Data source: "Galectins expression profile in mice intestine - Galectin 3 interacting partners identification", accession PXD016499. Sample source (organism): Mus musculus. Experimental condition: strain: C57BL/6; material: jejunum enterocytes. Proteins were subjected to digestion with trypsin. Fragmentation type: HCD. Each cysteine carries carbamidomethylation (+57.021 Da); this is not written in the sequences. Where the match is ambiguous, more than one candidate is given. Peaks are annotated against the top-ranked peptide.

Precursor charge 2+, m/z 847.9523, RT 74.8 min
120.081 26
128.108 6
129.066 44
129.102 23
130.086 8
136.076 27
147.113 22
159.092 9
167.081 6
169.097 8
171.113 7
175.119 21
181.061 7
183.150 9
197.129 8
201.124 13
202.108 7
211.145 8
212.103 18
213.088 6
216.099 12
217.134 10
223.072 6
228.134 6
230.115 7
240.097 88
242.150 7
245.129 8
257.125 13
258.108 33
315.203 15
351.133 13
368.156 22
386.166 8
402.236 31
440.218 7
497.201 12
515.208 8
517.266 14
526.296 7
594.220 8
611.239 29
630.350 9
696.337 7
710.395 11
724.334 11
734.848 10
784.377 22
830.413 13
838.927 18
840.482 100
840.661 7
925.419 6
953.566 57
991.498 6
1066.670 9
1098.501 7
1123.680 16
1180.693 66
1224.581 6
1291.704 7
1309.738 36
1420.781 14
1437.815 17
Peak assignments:
147.113 → y1
315.203 → y3
402.236 → y4
517.266 → y5
630.350 → y6
840.482 → y8
953.566 → y9
1066.670 → y10
1123.680 → y11
1180.693 → y12
1309.738 → y13
1437.815 → y14
258.108 → b2
386.166 → b3
515.208 → b4
129.102 → y1-H2O
130.086 → y1-NH3
201.124 → y2-NH3
1291.704 → y13-H2O
1420.781 → y14-NH3
710.395 → y14-H2O^2
240.097 → b2-H2O
368.156 → b3-H2O
497.201 → b4-H2O
611.239 → b6-H2O
724.334 → b7-H2O
230.115 → a2
169.097 → internal PA
171.113 → internal GI
183.150 → internal LP-CO
211.145 → internal LP
228.134 → internal GGI
257.125 → internal QQ
Candidate: (ac)-SQQEGGILPLLDSPAK (likely, 65%); else another sequence or form (long shot, 35%)
Measured neutral mass: 1693.890 Da